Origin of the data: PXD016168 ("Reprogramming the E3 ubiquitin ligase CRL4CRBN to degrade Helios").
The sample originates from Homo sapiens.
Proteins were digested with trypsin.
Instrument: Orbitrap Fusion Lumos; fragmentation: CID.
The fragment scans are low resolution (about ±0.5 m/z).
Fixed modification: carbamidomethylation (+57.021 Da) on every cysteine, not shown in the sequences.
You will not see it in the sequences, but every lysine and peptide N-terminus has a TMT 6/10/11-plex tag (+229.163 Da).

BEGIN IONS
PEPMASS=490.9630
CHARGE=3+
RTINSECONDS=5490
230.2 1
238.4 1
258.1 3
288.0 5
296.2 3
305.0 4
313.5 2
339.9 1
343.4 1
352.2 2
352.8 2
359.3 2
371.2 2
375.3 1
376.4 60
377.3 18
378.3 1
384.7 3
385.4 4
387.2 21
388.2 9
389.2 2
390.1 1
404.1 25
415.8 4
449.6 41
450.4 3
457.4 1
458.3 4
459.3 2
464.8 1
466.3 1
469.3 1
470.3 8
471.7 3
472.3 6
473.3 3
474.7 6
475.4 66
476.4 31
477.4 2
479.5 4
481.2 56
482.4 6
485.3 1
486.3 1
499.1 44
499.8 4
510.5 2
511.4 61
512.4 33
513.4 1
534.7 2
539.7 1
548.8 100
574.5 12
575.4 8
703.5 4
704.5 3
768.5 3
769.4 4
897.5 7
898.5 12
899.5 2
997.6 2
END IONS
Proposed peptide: APIPCEVVK (99%)
Chemical formula: C61[13C]8H117N13[15N]2O17S; Monoisotopic mass: 1469.8682 Da; Error: -0.7 ppm; Explained intensity: 66%; Bond coverage: 6 of 8; Protein: AT-rich interactive domain-containing protein 2 (ARID2, Q68CP9); Species: Homo sapiens
Annotation: 376.4 [y1], 475.4 [y2], 574.5 [y3], 703.5 [y4], 481.2 [y6^2+], 511.4 [b3], 305.0 [b4^2+], 768.5 [b5], 384.7 [b5^2+], 897.5 [b6], 449.6 [b6^2+], 499.1 [b7^2+], 548.8 [b8^2+], 377.3 [y1 isotope]